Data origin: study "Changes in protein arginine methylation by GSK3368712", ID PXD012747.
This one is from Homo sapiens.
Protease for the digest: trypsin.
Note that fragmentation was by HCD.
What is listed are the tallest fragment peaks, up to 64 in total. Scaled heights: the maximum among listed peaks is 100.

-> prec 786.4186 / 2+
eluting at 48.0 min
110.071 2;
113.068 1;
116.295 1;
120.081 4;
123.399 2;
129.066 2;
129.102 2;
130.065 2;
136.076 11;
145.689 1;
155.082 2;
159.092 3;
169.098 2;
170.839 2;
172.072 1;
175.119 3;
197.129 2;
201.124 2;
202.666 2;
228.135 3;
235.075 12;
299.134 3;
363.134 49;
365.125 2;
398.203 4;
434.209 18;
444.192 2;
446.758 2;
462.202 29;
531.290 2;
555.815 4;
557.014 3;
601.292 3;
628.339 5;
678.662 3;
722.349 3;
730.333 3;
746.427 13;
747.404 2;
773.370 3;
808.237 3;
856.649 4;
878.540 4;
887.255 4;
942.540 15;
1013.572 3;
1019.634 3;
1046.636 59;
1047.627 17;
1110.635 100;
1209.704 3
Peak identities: {"169.098": "internal PA", "197.129": "internal VP", "201.124": "internal SL", "228.135": "internal QV", "235.075": "b2+", "299.134": "b3-CH4SO+", "363.134": "b3+", "398.203": "b4-CH4SO+", "434.209": "a4+", "444.192": "b4-H2O+", "462.202": "b4+", "555.815": "y10++", "746.427": "y6+", "878.540": "y8-CH4SO+", "942.540": "y8+", "1046.636": "y10-CH4SO+", "1110.635": "y10+", "1209.704": "y11+"}
Ranked matches:
1) M(+15.99)SQVPAPVPLM(+15.99)SLR(+14.02) | 90%
Mods: oxidation on M1, oxidation on M11 and methylation on R14
Elemental formula: C68H118N18O20S2
Calculated mass: 1570.8211 Da
Precursor mass error: +1.0 ppm
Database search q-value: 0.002
Taxon: Homo sapiens
Precursor neutral mass: 1570.823 Da